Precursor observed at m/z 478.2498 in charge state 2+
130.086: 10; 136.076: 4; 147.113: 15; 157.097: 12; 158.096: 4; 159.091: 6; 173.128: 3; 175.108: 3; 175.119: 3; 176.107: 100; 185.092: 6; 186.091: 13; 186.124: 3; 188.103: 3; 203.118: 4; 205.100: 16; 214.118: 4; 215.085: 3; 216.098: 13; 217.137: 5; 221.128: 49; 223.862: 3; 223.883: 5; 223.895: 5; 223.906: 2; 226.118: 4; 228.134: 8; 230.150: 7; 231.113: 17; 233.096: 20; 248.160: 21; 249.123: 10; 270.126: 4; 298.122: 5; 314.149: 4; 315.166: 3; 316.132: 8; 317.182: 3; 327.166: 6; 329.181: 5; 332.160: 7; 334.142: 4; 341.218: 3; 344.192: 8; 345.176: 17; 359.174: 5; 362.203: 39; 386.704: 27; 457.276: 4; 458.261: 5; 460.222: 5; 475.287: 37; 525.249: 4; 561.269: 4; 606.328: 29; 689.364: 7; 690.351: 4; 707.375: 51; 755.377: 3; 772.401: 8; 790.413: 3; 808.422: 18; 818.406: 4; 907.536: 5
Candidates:
#1 FTTMINTK | 0.99
Modified residues: none; Formula: C42H70N10O13S; Precursor error: +0.6 ppm; Share of listed intensity explained: 62%; Bond coverage: 7 of 7; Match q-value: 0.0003; From protein: Alpha-1,4 glucan phosphorylase (KK1_015613, A0A151SZD7); Residues: 413-420; Taxon: Cajanus cajan; Observed mass: 954.485 Da; Order taken from the database: none
Interpreted peaks: 707.375: y6, 221.128: a2, 362.203: y3, 475.287: y4, 606.328: y5, 248.160: y2, 233.096: TM internal, 808.422: y7, 231.113: b2-18, 345.176: y3-17, 205.100: TM-28 internal, 147.113: y1, 216.098: NT internal, 249.123: b2, 130.086: y1-17, 344.192: y3-18, 228.134: IN internal, 316.132: TTM-18 internal, 332.160: b3-18, 230.150: y2-18, 689.364: y6-18, 458.261: y4-17, 460.222: TMIN internal, 329.181: INT internal, 359.174: MIN internal, 457.276: y4-18, 334.142: TTM internal, 690.351: y6-17, 790.413: y7-18, 188.103: NT-28 internal, 215.085: TM-18 internal

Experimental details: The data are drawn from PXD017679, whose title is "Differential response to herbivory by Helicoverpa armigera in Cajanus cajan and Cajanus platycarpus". Taxonomy: Cajanus cajan. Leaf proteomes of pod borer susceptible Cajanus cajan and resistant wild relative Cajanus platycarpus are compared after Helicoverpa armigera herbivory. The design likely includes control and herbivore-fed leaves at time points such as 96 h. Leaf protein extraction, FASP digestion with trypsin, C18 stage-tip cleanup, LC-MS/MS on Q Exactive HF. Digestion was done with trypsin. Spectrometer: Q Exactive HF.